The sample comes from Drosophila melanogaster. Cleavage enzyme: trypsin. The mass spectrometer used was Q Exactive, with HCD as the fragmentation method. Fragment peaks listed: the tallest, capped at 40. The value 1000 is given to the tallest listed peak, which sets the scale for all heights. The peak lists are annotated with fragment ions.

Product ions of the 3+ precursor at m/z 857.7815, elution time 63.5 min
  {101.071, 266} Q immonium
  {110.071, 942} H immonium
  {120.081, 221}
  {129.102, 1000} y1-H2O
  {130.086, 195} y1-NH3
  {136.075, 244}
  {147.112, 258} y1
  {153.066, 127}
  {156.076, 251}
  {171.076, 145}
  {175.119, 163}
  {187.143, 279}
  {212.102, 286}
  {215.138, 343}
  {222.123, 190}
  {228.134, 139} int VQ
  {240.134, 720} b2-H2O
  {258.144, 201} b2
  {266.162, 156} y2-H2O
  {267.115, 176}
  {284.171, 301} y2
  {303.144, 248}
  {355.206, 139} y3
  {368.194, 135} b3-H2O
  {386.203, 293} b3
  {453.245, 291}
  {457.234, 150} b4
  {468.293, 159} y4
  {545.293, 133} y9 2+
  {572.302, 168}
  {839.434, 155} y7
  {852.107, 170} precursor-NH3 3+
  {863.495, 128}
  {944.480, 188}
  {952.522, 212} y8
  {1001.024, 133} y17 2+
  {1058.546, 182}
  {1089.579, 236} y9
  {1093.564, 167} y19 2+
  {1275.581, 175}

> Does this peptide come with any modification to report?
Negative.

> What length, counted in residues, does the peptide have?
Residue count: 22.

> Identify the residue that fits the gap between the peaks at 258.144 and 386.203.
The residue mass of glutamine (Q) is 128.059, which matches the gap of 128.059.

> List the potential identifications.
EKQANSQDLVQLQHLQQDLAHK
Estimated probability: 99%
Runners-up: none close

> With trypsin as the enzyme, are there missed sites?
It contains 1, located after K2.

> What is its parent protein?
Aluminum tubes, isoform G (alt, Q960Y8), residues 433 to 454.

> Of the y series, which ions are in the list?
y1, y2, y3, y4, y7, y8, y9, y17 and y19.

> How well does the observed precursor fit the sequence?
Against the calculated m/z of 857.7806, the error is +1.0 ppm.